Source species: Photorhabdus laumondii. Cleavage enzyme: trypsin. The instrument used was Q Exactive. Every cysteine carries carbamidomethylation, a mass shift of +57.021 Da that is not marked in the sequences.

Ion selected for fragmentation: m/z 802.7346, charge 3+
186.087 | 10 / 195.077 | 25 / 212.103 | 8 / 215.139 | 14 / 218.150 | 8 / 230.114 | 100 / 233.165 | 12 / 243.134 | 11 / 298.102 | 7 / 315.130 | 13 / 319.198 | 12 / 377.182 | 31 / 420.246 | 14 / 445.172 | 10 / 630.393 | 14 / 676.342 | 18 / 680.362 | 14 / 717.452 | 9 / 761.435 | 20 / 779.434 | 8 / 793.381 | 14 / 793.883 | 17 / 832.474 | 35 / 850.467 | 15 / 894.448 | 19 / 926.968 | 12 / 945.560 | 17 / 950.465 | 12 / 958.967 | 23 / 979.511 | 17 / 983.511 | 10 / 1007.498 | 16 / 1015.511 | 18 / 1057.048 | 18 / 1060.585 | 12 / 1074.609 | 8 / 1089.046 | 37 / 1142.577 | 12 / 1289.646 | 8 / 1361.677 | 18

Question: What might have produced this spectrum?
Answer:
* TQFIESM[+15.9949]LDNHEIDLALTTAK | 99%

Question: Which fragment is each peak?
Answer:
ion	m/z
b2-H2O+	212.103
int(LT)	215.139
y2+	218.150
b2+	230.114
int(IE)	243.134
y3+	319.198
b3+	377.182
y4+	420.246
y7+	717.452
y8+	832.474
y16++	894.448
y17-CH4SO++	926.968
y9+	945.560
y17++	958.967
y18-CH4SO++	983.511
y18++	1015.511
y19-CH4SO++	1057.048
y10+	1074.609
y19++	1089.046

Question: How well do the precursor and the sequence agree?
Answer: The error is +1.5 ppm, given a calculated m/z of 802.7334.